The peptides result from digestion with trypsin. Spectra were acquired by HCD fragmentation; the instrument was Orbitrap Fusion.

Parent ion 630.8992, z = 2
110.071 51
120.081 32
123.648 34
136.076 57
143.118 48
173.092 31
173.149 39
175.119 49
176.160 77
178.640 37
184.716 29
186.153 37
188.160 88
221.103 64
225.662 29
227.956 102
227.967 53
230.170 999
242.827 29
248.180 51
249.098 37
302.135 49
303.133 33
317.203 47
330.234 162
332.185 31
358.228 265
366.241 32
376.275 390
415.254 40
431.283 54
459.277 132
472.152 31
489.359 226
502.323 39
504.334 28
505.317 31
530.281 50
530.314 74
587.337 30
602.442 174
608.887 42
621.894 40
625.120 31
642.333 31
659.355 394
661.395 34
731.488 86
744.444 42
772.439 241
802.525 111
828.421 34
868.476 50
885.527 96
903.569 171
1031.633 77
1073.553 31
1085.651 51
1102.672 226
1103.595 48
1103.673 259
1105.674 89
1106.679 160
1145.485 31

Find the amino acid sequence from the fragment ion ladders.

The precursor is at m/z 630.8992, its charge is 2+, and its neutral mass is 1259.784 Da.

y series, read from the C-terminus, starting from water plus a proton (19.018):
y1 376.275: +357.257 = K(+229.16)
y2 489.359: +113.084 = L/I
y3 602.442: +113.083 = L/I
y4 731.488: +129.046 = E
y5 802.525: +71.037 = A
y6 903.569: +101.044 = T
From the final y ion to the whole peptide (MH+): 357.22 = Q with the terminal +229.16

b-ion series, N-terminus onward, starting at 1.007 (a proton):
b1 358.228: +357.221 = Q with the terminal +229.16
b2 459.277: +101.049 = T
b3 530.314: +71.037 = A
b4 659.355: +129.041 = E
b5 772.439: +113.084 = L/I
b6 885.527: +113.088 = L/I
MH+ less water exceeds the last b ion by 357.25, corresponding to K(+229.16)

matched_peptide = (+229.16)-QTAELLK(+229.16); calculated_mass = 1259.785 Da. The masses do not tell L from I, so that choice is not read from the ladders.

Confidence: near certain
Interpreted peaks: 376.275 (y1) | 489.359 (y2) | 602.442 (y3) | 731.488 (y4) | 802.525 (y5) | 903.569 (y6) | 358.228 (b1) | 459.277 (b2) | 530.314 (b3) | 659.355 (b4) | 772.439 (b5) | 885.527 (b6) | 642.333 (b4-17) | 330.234 (a1) | 431.283 (a2) | 502.323 (a3) | 744.444 (a5) | 621.894 (precursor-18^2) | 173.092 (internal-TA) | 302.135 (internal-TAE) | 230.170 (tag ion)